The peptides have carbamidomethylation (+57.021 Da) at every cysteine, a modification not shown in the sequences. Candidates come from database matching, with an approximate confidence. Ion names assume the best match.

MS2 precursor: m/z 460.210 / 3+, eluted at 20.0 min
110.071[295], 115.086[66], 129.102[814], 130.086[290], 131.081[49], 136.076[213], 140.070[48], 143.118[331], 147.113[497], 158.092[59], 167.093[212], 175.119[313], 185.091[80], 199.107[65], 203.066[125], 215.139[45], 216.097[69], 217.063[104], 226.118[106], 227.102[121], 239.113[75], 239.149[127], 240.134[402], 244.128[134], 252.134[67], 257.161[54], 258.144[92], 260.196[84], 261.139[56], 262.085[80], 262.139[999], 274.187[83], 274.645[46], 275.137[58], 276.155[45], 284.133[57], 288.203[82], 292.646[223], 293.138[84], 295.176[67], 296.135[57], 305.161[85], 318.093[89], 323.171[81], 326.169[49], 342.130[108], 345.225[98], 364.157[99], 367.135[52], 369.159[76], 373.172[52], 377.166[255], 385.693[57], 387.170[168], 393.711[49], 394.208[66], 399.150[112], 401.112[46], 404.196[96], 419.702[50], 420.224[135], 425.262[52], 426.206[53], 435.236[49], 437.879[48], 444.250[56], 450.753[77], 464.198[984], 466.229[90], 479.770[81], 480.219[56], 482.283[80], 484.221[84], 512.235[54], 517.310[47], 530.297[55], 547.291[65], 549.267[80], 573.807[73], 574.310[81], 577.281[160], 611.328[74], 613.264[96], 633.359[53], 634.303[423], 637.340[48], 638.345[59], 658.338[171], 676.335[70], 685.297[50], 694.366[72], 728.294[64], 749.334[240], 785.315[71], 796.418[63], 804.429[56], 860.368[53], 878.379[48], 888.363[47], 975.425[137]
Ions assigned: y1 147.113; y2 262.139; y3 377.166; y4 464.198; y5 577.281; y6 634.303; y7 749.334; y8 878.379; y9 975.425; b2 257.161; b3 404.196; y1-H2O 129.102; y1-NH3 130.086; y2-H2O 244.128; y8-H2O 860.368; b2-H2O 239.149; b2-NH3 240.134; b3-NH3 387.170; b4-NH3 484.221; b5-NH3 613.264; b6-NH3 728.294; b6-H2O 2+ 364.157; b7-NH3 785.315; int(PE-CO) 199.107; int(SD) 203.066; int(PE) 227.102; int(GLS) 258.144; int(SDD) 318.093; int(PED) 342.130; int(DGLS) 373.172; int(PEDG) 399.150; int(PEDGL) 512.235
Candidate: QKM[+15.9949]PEDGLSDDK (confidence 99%)
Chemical formula: C55H91N15O24S
Backbone bonds with an ion: 10 of 11
Protein: Caldesmon (CALD1, Q05682)
Location: 620-631
Taxon: Homo sapiens

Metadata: Sample origin: Homo sapiens. Recorded for this sample: clinical group: histologically normal; time: adult; material: platelets; extract: SDS-PAGE gel protein fractionation; method: gel fractionation, LTQ Orbitrap Elite; fraction: 07. Digestion enzyme: trypsin. Fragmentation = HCD.